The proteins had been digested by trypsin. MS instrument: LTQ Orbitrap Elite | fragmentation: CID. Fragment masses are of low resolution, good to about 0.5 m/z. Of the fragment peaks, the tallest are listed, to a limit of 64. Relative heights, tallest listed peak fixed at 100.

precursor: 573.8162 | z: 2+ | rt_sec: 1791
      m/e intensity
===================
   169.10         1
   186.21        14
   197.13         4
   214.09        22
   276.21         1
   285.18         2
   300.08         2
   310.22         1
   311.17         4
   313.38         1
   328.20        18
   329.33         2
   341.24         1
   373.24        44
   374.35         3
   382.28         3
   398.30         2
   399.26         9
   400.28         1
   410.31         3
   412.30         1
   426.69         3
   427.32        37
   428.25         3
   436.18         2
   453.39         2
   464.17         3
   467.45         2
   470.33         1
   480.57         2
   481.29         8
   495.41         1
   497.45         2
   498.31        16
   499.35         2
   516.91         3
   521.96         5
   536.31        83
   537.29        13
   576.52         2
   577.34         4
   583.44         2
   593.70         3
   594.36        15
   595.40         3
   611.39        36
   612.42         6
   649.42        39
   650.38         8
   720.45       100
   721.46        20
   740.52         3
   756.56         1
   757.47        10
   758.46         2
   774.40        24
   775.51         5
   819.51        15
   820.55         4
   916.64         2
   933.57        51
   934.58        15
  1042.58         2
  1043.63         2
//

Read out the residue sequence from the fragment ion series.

Precursor m/z = 573.8162, charge = 2+, neutral mass = 1145.618 Da.

y ladder, starting at 19.018 for water plus a proton, read from the C-terminus:
y2 276.21: +257.19 = possibly A + W, or C(+57.02) + P, or E + K/Q, or R + T (order not shown)
y3 373.24: +97.03 = P
y4 536.31: +163.07 = Y
y5 649.42: +113.11 = L/I
y6 720.45: +71.03 = A
y7 819.51: +99.06 = V
y8 933.57: +114.06 = N
Spacing between the final y ion and MH+: 213.06 = possibly G + R, or N + V (order not shown)

b series read N-terminus first; origin at a proton (1.007):
b2 214.09: +213.08 = possibly G + R, or N + V (order not shown)
b3 328.20: +114.11 = N
b4 427.32: +99.12 = V
b5 498.31: +70.99 = A
b6 611.39: +113.08 = L/I
b7 774.40: +163.01 = Y
The gap from the last b ion to the whole peptide (MH+, less water) is 354.21, which corresponds to residues left unassigned

These singly charged ions give only part of the sequence: [213.08 Da]NVALYP[257.19 Da]. Mass does not tell L from I, so L stands for either.

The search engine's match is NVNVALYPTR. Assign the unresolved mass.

213.08 = NV (calculated 213.111)
257.19 = TR (calculated 257.149)
Total: 1145.619 Da calculated, 1145.618 Da from the precursor.

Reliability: 99%
Explained peaks:
720.45 → y6
536.31 → y4
933.57 → y8
373.24 → y3
649.42 → y5
427.32 → b4
611.39 → b6
774.40 → b7
214.09 → b2
721.46 → y6 iso1
328.20 → b3
498.31 → b5
594.36 → b6-NH3
934.58 → y8 iso1
819.51 → y7
186.21 → a2
537.29 → y4 iso1
757.47 → b7-NH3
399.26 → a4
650.38 → y5 iso1
481.29 → b5-NH3
612.42 → b6 iso1
775.51 → b7 iso1
820.55 → y7 iso1
311.17 → b3-NH3
197.13 → b2-NH3
374.35 → y3 iso1
516.91 → y9++
428.25 → b4 iso1
595.40 → b6-NH3 iso1
758.46 → b7-NH3 iso1
499.35 → b5 iso1
583.44 → a6
310.22 → b3-H2O
276.21 → y2